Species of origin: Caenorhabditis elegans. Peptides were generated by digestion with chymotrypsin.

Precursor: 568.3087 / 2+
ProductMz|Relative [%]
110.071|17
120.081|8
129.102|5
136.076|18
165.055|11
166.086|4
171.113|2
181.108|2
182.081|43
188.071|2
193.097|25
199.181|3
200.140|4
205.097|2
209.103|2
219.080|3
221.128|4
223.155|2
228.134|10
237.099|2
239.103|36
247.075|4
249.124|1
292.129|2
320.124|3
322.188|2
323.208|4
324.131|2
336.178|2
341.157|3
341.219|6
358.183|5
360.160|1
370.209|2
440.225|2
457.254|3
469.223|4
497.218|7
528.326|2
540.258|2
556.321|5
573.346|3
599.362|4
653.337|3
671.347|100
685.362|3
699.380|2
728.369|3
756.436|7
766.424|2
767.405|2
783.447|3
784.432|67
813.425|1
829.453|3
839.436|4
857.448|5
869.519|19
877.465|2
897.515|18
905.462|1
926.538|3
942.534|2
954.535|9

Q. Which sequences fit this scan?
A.
1) SNRVVDLIGY (0.99)

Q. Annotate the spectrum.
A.
136.076,Imm-Y
171.113,IG internal
182.081,y1
239.103,y2
336.178,b6++
341.157,b3-NH3
358.183,b3
440.225,b4-NH3
457.254,b4
528.326,a5
556.321,b5
653.337,b6-H2O
671.347,b6
756.436,a7
766.424,b7-H2O
767.405,b7-NH3
784.432,b7
869.519,a8
897.515,b8
926.538,a9
954.535,b9

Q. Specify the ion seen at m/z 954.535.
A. Peak m/z 954.535 -> b9: the first 9 residues (SNRVVDLIG), charge 1+.

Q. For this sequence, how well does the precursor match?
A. The mass error is -0.4 ppm, as the calculated m/z is 568.3089.

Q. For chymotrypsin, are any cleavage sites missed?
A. Yes; the enzyme missed 1, after L7.